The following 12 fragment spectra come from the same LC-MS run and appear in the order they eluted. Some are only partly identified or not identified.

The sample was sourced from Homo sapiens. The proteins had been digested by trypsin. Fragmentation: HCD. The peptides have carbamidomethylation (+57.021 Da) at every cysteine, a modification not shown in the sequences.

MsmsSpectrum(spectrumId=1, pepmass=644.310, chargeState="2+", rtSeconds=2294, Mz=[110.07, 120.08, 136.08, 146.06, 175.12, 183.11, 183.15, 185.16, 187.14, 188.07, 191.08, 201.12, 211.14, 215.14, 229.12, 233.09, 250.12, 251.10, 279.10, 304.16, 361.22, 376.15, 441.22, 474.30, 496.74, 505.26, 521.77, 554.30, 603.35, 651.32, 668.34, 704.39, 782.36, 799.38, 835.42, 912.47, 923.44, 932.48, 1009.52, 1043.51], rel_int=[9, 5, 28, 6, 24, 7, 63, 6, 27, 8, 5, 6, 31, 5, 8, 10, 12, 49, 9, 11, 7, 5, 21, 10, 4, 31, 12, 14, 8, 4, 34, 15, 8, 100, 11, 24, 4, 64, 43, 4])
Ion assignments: y6+ = 799.38; internal-PI-CO = 183.15; a2+ = 251.10; y8+ = 1009.52; y5+ = 668.34; y8++ = 505.26; internal-PI = 211.14; immonium Y = 136.08; y7+ = 912.47; y1+ = 175.12; y3+ = 441.22; y4+ = 554.30; y2+ = 304.16; b2+ = 279.10; immonium H = 110.07; y6-NH3+ = 782.36; b3+ = 376.15; y5-NH3+ = 651.32
Sequences that fit: {"N[Deamidated]YPIMNLHER": 0.99}
Protein: Ethanolamine-phosphate cytidylyltransferase (PCYT2, Q99447)

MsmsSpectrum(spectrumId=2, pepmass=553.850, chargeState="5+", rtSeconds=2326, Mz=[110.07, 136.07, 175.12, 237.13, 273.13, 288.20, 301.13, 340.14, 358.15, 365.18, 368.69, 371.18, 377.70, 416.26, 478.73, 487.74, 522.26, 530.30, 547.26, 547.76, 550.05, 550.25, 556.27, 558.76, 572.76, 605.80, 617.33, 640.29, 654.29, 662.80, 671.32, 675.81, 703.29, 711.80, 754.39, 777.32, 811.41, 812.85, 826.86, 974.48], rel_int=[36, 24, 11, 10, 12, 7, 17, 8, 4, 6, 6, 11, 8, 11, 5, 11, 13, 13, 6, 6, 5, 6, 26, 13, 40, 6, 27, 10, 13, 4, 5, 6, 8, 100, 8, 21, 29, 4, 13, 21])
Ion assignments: immonium H = 110.07; y7+ = 811.41; y5+ = 617.33; y9++ = 556.27; immonium Y = 136.07; y8+ = 974.48; internal-HY = 301.13; y4+ = 530.30; internal-HY-CO = 273.13; y3+ = 416.26; y1+ = 175.12; y8++ = 487.74; y9+++ = 371.18; internal-VH = 237.13; y6+ = 754.39; y6++ = 377.70; y2+ = 288.20; y10++ = 605.80; p-H2O^5 = 550.25; y9-NH3++ = 547.76; y9-H2O++ = 547.26; y6-H2O++ = 368.69; y8-H2O++ = 478.73; internal-HYG = 358.15
Sequences that fit: {"[Acetyl]-AVRVWCDGCYDMVHYGHSNQLR": 0.90}
Protein: Ethanolamine-phosphate cytidylyltransferase (PCYT2, Q99447)

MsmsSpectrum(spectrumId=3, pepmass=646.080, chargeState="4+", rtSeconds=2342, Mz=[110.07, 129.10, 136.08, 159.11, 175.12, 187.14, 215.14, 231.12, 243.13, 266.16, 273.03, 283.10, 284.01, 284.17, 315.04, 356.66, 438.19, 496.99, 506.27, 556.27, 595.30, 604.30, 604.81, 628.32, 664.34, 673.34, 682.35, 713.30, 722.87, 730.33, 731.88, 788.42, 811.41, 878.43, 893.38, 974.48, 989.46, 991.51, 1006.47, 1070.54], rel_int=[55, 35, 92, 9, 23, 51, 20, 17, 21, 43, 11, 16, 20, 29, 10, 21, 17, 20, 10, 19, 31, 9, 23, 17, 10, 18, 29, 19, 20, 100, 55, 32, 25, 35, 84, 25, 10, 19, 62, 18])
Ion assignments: b7+ = 730.33; immonium Y = 136.08; b8+ = 893.38; b9+ = 1006.47; y13++ = 731.88; immonium H = 110.07; y2-H2O+ = 266.16; y1-H2O+ = 129.10; y14++ = 788.42; y10-H2O++ = 595.30; y12++ = 682.35; y2+ = 284.17; internal-EI = 243.13; b7-H2O++ = 356.66; internal-EI-CO = 215.14; y13-H2O++ = 722.87; b7-NH3+ = 713.30; y12-H2O++ = 673.34; y9+ = 1070.54; b8-H2O++ = 438.19; y10++ = 604.30
Sequences that fit: {"QARAMGDYLIVGVHTDEEIAKHK": 0.90}
Protein: Ethanolamine-phosphate cytidylyltransferase (PCYT2, Q99447)

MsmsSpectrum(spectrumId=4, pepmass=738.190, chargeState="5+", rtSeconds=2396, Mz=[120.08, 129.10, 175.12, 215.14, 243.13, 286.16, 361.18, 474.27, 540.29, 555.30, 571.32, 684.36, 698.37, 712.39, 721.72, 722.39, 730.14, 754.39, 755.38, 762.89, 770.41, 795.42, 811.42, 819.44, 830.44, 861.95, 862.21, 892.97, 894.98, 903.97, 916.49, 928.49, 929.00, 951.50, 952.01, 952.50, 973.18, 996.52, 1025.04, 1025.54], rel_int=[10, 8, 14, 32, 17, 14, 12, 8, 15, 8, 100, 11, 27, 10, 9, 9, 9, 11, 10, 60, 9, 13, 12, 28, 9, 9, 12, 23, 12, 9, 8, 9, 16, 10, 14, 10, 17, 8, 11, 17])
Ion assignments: y5+ = 571.32; y14++ = 762.89; a2+ = 215.14; y15++ = 819.44; y13++ = 698.37; y16++ = 892.97; b2+ = 243.13; b17++ 13C = 1025.54; y10-H2O++ = 540.29; y5++ = 286.16; y1+ = 175.12; b16++ 13C = 952.01; y3+ = 361.18; b17++ = 1025.04; immonium F = 120.08; b16++ = 951.50; y7+ = 770.41; y17++ = 928.49; b26+++ = 996.52; y4+ = 474.27
Sequences that fit: {"LEYEARNQKKEAKELAFLEAARQQAAQPLGER with an M+1 precursor": 0.80}

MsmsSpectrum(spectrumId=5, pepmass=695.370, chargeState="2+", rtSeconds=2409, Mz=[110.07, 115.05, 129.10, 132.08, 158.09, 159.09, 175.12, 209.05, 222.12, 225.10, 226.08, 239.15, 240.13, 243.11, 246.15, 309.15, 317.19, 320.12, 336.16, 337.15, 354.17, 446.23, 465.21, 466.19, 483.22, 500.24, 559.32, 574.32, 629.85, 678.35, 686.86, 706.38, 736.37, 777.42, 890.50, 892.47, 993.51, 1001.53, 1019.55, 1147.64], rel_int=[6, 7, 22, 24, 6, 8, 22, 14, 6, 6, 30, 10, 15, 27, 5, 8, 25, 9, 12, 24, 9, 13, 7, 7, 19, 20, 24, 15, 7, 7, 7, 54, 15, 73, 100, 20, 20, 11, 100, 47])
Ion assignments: y8+ = 890.50; y9+ = 1019.55; y7+ = 777.42; y6+ = 706.38; y10+ = 1147.64; y3+ = 317.19; y5+ = 559.32; y1+ = 175.12; y10++ = 574.32; y4+ = 446.23; y9-H2O+ = 1001.53; p-NH3++ = 686.86; y1-NH3+ = 158.09; y2+ = 246.15
Sequences that fit: {"[Acetyl]-EAKELAFLEAAR": 0.99}
Protein: Ethanolamine-phosphate cytidylyltransferase (PCYT2, Q99447)

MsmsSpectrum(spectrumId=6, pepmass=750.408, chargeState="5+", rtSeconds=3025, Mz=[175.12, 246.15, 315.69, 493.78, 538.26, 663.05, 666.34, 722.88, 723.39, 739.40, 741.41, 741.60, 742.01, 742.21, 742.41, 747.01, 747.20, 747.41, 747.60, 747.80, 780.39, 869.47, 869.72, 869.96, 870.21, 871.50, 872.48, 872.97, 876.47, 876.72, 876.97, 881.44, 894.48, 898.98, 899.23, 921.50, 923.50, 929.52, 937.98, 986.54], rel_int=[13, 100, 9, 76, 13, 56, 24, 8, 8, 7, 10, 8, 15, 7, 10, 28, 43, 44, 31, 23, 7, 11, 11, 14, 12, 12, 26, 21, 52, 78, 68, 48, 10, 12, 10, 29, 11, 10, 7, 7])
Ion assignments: y2+ = 246.15; b8++ = 493.78; y16+++ = 663.05; b16++ = 881.44; p-NH3^5 13C2 = 747.41; p-NH3^5 13C = 747.20; p-NH3^5 13C3 = 747.60; y24+++ = 921.50; p-NH3^5 = 747.01; y14-NH3++ = 872.48; b12++ = 666.34; y4+ = 538.26; y1+ = 175.12; b6-NH3+ = 741.41; b5++ = 315.69; b13++ = 722.88; b8+ = 986.54; y6+ = 780.39; b17++ = 937.98
Sequences that fit: {"RGIFRQIDSGSNLTTDLIVQRIITNRLEYEAR": 0.90}
Protein: Ethanolamine-phosphate cytidylyltransferase (PCYT2, Q99447)

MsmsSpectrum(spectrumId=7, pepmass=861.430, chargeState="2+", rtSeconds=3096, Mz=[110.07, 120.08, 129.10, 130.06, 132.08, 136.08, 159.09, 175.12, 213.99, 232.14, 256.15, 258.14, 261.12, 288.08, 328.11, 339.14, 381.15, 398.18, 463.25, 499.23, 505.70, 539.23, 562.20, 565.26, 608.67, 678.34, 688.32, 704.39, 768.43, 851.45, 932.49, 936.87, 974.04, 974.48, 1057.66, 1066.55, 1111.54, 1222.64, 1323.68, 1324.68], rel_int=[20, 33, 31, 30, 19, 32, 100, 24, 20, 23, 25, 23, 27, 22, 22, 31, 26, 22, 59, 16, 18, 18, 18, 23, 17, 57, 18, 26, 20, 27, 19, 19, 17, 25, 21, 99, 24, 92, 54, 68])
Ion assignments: immonium W = 159.09; y9+ = 1066.55; y11+ = 1222.64; y12+ 13C = 1324.68; y4+ = 463.25; y12+ = 1323.68; immonium F = 120.08; y1-H2O+ = 129.10; y7+ = 851.45; b3-NH3+ = 381.15; y6+ = 704.39; y2-NH3+ = 258.14; b3+ = 398.18; b5-NH3+ = 539.23; b4+ = 499.23
Sequences that fit: {"NPWTGVSQFLQTSQK with an M+1 precursor": 0.90}
Protein: Ethanolamine-phosphate cytidylyltransferase (PCYT2, Q99447)

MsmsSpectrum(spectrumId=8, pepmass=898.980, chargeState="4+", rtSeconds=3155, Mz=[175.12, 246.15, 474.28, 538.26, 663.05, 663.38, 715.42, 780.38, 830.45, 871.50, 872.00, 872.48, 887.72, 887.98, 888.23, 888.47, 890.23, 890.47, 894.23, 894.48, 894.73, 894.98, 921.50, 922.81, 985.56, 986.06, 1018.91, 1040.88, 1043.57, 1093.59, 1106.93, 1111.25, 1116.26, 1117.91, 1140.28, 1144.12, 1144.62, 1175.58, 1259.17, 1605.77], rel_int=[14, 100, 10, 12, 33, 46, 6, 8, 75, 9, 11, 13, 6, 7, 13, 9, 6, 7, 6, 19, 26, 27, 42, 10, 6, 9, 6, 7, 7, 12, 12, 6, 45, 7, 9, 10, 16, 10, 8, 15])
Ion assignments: y2+ = 246.15; b7+ = 830.45; y16+++ 13C = 663.38; b29+++ = 1116.26; y24+++ = 921.50; y16+++ = 663.05; p-NH3++++ 13C2 = 894.98; p-NH3++++ 13C = 894.73; p-NH3++++ = 894.48; y19-NH3++ 13C = 1144.62; b15+ = 1605.77; y1+ = 175.12; y14-NH3++ = 872.48; y18-NH3++ = 1093.59; y4+ = 538.26; y19-NH3++ = 1144.12; b4+ = 474.28; b11+ = 1175.58; y16-NH3++ 13C = 986.06; y6+ = 780.38; p-H2O++++ = 894.23; y16-NH3++ = 985.56; b6+ = 715.42
Sequences that fit: {"GIFRQIDSGSNLTTDLIVQRIITNRLEYEAR with an M+1 precursor": 0.40, "GIFRQIDSGSNLTTDLIVQRIITN[Deamidated]RLEYEAR": 0.30, "GIFRQIDSGSNLTTDLIVQ[Deamidated]RIITNRLEYEAR": 0.20}
Protein: Ethanolamine-phosphate cytidylyltransferase (PCYT2, Q99447)

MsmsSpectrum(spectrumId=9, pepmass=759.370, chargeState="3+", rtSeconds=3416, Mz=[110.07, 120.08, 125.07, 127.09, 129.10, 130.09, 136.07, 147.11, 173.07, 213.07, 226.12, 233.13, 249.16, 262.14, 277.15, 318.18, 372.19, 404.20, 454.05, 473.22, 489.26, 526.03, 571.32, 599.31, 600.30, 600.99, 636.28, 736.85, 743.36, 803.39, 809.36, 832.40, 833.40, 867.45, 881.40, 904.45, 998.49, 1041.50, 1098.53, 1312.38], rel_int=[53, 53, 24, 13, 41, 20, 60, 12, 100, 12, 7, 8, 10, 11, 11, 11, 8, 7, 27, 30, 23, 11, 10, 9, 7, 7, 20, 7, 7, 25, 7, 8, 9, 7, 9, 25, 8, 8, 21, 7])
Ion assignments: immonium Y = 136.07; immonium F = 120.08; immonium H = 110.07; y1-H2O+ = 129.10; b4-H2O+ = 473.22; y6+ = 803.39; y7+ = 904.45; y4+ = 489.26; y9+ = 1098.53; y1-NH3+ = 130.09; b5-H2O+ = 636.28; b2-H2O+ = 213.07; y1+ = 147.11; internal-GFL = 318.18; y2+ = 262.14; internal-LY = 277.15; internal-LY-CO = 249.16; y5-H2O+ = 599.31; y8+ = 1041.50; y3-H2O+ = 372.19; y5-NH3+ = 600.30
Sequences that fit: {"[Acetyl]-MGFLYLTFYGHTWQVQDK": 0.90}
Protein: Gamma-butyrobetaine dioxygenase (BBOX1, O75936)

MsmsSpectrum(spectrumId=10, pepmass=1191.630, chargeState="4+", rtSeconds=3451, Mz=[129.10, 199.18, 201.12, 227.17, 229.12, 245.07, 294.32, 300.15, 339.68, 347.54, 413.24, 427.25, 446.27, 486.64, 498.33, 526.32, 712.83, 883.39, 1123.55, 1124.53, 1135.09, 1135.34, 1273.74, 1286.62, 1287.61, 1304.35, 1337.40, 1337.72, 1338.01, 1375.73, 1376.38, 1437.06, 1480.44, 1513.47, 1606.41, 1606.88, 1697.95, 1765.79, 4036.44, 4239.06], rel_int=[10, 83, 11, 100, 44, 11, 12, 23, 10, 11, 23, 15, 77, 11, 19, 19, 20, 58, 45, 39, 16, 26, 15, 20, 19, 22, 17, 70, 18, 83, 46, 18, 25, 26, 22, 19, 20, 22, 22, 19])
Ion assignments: b2+ = 227.17; a2+ = 199.18; y34+++ = 1375.73; y3+ = 446.27; y14++ = 883.39; internal-VE = 229.12; y9+ = 1124.53; y38++++ 13C = 1135.34; internal-LVEA = 413.24; y14+ = 1765.79; y32+++ = 1304.35; y11++ = 712.83; b5+ = 526.32; y10+ = 1287.61; a5+ = 498.33; y36+++ = 1437.06; y38++++ = 1135.09; internal-VE-CO = 201.12; y1-H2O+ = 129.10
Sequences that fit: {"LLVEALDVNIGIKGLIFDRKKVYITWPDEHYSEFQ[Deamidated]ADWLK": 0.90}
Protein: Gamma-butyrobetaine dioxygenase (BBOX1, O75936)

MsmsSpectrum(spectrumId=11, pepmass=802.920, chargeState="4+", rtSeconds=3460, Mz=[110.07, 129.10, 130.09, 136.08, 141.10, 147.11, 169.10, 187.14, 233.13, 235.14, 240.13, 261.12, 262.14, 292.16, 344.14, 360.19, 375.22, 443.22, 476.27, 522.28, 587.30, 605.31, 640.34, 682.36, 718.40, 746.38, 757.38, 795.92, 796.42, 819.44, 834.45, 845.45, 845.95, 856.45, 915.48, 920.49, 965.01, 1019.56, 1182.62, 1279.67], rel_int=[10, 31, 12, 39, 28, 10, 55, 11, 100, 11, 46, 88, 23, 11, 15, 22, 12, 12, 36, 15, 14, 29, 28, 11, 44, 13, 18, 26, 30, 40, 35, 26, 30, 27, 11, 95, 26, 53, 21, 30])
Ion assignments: internal-PY-CO = 233.13; y8+ = 920.49; internal-PY = 261.12; internal-PA = 169.10; y9+ = 1019.56; internal-PAA = 240.13; y6+ = 718.40; y7+ = 819.44; immonium Y = 136.08; y4+ = 476.27; b7+ = 834.45; y1-H2O+ = 129.10; b14++ 13C = 845.95; b13++ 13C = 796.42; y11+ = 1279.67; y5+ = 605.31; internal-PA-CO = 141.10; y11++ = 640.34; b17++ = 965.01; b14++ = 845.45; b13++ = 795.92; y2+ = 262.14; internal-PYV = 360.19; y10+ = 1182.62; internal-VDE = 344.14; y5-H2O+ = 587.30; b12++ = 746.38; y3+ = 375.22; y1-NH3+ = 130.09; b2+ = 292.16; y1+ = 147.11
Sequences that fit: {"YKMVQAIKWVDEVVPAAPYVTTLETLDK with an M+1 precursor": 0.90}
Protein: Ethanolamine-phosphate cytidylyltransferase (PCYT2, Q99447)

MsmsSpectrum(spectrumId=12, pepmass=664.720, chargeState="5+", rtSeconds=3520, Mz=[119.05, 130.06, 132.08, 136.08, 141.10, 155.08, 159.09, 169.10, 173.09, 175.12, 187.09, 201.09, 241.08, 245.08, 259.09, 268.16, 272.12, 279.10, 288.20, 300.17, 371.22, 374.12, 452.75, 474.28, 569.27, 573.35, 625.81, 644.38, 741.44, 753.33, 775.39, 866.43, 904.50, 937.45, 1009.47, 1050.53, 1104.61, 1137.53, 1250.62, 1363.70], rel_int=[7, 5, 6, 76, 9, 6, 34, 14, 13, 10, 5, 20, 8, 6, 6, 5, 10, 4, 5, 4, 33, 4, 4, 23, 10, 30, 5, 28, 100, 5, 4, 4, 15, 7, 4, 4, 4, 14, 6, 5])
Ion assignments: y6+ = 741.44; immonium Y = 136.08; immonium W = 159.09; y6++ = 371.22; y4+ = 573.35; y5+ = 644.38; y3+ = 474.28; b2+ = 201.09; y7+ = 904.50; internal-PA = 169.10; b11+ = 1137.53; a2+ = 173.09; b11++ = 569.27; b3+ = 272.12; y1+ = 175.12; internal-PA-CO = 141.10; internal-EE-H2O = 241.08; b12+ = 1250.62; internal-DE = 245.08; internal-EE = 259.09; internal-PAV = 268.16; b13+ = 1363.70; b12++ = 625.81; y2+ = 288.20; b10+ = 1009.47; internal-YD = 279.10; internal-DEE = 374.12; b14++ = 775.39; y7++ = 452.75; y9+ = 1104.61
Sequences that fit: {"AEALDGAHLMQILWYDEEESLYPAVWLR with an M+1 precursor": 0.90}
Protein: Gamma-butyrobetaine dioxygenase (BBOX1, O75936)